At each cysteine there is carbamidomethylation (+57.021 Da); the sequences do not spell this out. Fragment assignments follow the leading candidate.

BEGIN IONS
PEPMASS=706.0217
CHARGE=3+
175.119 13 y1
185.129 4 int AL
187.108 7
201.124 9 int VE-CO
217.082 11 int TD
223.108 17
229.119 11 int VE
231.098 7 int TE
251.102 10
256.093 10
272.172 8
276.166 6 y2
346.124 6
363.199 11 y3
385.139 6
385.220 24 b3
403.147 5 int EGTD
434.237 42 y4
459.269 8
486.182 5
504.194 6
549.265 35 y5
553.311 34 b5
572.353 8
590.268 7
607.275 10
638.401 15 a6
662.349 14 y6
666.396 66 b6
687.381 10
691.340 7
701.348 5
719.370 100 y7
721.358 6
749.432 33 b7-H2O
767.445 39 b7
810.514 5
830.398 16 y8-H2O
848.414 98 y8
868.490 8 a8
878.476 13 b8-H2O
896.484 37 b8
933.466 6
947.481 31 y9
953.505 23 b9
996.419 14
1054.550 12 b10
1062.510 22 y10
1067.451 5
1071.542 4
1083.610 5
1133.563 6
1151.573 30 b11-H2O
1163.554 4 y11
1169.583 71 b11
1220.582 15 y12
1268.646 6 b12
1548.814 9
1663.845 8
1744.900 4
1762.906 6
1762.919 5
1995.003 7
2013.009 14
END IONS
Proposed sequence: RVEPALTEGTDVEGLDASTR, 99%
Modified residues: none; Calculated monoisotopic mass: 2115.0444 Da; Explained intensity: 79%; Bond coverage: 16 of 19; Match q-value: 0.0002; Protein: Glucose-6-phosphate isomerase (pgi, A0ABY3Z9F7); Residues: 518-537

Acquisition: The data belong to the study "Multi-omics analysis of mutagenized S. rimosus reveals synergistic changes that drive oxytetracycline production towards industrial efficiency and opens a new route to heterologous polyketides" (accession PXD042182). Sample: Streptomyces rimosus subsp. rimosus. Recorded for this sample: material: cells. The protease used was trypsin. Spectra from Q Exactive HF. The peak lists were processed by MaxQuant, which moves fragments of known charge to their 1+ m/z.